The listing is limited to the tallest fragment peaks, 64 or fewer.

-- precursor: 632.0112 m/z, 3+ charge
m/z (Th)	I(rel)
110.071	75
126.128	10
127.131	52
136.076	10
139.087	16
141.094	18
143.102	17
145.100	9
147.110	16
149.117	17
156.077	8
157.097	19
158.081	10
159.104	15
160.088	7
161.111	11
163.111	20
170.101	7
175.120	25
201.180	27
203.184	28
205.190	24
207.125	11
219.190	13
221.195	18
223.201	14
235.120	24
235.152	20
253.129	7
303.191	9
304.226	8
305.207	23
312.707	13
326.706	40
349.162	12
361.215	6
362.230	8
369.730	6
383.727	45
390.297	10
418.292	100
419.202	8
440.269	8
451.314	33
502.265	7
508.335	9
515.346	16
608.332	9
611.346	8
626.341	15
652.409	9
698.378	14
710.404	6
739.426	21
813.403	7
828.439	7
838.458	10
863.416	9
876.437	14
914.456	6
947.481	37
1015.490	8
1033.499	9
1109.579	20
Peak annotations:
- y1, 451.31
- y2, 611.35
- y3, 698.38
- y4, 813.40
- y5, 914.46
- y6, 1015.49
- b1, 418.29
- b2, 515.35
- b3, 652.41
- b3^2, 326.71
- b4^2, 383.73
- b5^2, 440.27
- a1, 390.30
- precursor-17^3, 626.34
- internal-PHN, 349.16
- immonium H, 110.07
Ranking: {"[iTRAQ8plex]-LPHNLTTDSC[Carbamidomethyl]K[iTRAQ8plex]": "high"}
Calculated monoisotopic mass: 1893.0240 Da
Precursor error: -6.4 ppm
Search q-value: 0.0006

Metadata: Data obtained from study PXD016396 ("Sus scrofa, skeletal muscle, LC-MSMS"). The analysed material came from Sus scrofa domesticus. Digestion protease: trypsin. MS instrument: Orbitrap Fusion | fragmentation: HCD.